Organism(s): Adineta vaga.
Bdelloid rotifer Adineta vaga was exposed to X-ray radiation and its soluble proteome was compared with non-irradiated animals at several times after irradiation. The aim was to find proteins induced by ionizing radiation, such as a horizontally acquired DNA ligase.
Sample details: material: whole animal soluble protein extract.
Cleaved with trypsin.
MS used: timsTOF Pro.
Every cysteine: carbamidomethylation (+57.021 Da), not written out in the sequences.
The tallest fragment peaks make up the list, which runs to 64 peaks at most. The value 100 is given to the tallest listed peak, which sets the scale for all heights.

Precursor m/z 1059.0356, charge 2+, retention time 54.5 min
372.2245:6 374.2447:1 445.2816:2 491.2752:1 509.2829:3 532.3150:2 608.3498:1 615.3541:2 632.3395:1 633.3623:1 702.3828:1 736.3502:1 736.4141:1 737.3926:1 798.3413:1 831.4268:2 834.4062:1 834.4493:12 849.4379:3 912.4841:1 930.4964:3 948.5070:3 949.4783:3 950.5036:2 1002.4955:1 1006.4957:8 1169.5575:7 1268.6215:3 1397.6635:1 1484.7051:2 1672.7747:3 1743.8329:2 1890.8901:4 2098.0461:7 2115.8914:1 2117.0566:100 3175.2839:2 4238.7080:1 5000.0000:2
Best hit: LLFASTSEVYGDPEVHPQK 99%
Molecular formula: C96H145N23O31
Calculated mass: 2116.0477 Da
Precursor error: +4.2 ppm
Matched intensity: 89%
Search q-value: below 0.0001
Observed mass: 2116.057 Da
Ions assigned:
- 372.2245: y3
- 374.2447: b3
- 445.2816: b4
- 491.2752: y4-H2O
- 509.2829: y4
- 532.3150: b5
- 608.3498: y5
- 615.3541: b6-H2O
- 633.3623: b6
- 702.3828: b7-H2O
- 737.3926: y6
- 831.4268: b8-H2O
- 834.4493: y7
- 849.4379: b8
- 930.4964: b9-H2O
- 948.5070: b9
- 949.4783: y8
- 1002.4955: y18(2+)
- 1006.4957: y9
- 1169.5575: y10
- 1268.6215: y11
- 1397.6635: y12
- 1484.7051: y13
- 1672.7747: y15
- 1743.8329: y16
- 1890.8901: y17
- 2117.0566: parent